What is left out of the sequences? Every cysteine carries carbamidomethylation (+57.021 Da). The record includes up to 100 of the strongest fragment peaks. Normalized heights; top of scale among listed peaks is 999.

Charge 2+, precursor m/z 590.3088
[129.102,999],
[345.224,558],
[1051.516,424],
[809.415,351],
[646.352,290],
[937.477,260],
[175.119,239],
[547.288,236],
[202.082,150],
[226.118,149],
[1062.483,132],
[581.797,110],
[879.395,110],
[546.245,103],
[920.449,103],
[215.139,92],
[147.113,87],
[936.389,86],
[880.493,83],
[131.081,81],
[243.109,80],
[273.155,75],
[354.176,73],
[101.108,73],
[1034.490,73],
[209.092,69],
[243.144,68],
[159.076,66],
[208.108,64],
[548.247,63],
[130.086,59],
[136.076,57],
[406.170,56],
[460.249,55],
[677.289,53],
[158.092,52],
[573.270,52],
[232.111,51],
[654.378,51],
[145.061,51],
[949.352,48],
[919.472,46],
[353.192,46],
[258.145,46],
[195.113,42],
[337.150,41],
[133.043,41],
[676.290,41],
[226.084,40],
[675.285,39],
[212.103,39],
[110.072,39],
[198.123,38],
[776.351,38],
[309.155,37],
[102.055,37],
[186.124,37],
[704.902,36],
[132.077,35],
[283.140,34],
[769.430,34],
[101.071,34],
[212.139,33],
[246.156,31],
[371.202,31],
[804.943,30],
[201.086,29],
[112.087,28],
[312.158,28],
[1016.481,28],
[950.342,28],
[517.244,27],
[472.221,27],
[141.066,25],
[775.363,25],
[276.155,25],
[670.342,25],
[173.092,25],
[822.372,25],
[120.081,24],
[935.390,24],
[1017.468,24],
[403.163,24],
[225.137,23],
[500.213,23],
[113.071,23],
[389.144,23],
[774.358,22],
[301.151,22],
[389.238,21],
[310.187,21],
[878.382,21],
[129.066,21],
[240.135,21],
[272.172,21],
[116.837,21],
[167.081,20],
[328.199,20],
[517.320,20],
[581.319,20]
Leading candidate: KNQYVSN[+0.9840]GLR (prob. 99%)
PTMs: deamidation on N7; Precursor mass error: -1.1 ppm; Cleavages seen: 8 of 9; From protein: Spondin-2 (SPON2, Q9BUD6); Protein positions: 86-95; Measured neutral mass: 1178.603 Da
What each peak is: {"101.071": "immonium Q", "101.108": "a1+", "112.087": "immonium R-NH3", "136.076": "immonium Y", "158.092": "y1-NH3+", "175.119": "y1+", "225.137": "b2-H2O+", "226.118": "b2-NH3+", "243.109": "internal-NQ", "243.144": "b2+", "328.199": "y3-NH3+", "345.224": "y3+", "353.192": "b3-H2O+", "354.176": "b3-NH3+", "371.202": "b3+", "406.170": "internal-NQY", "460.249": "y4+", "517.244": "b4-NH3+", "547.288": "y5+", "581.797": "p-NH3++", "646.352": "y6+", "809.415": "y7+", "919.472": "y8-H2O+", "920.449": "y8-NH3+", "937.477": "y8+", "1034.490": "y9-NH3+", "1051.516": "y9+"}

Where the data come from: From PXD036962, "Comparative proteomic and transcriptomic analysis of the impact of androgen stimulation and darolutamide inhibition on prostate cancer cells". Organism: Homo sapiens. The sample: strain: VCaP; material: prostate cancer cell line. The protein sample was treated with trypsin for digestion. MS instrument: Q Exactive Plus | fragmentation: HCD.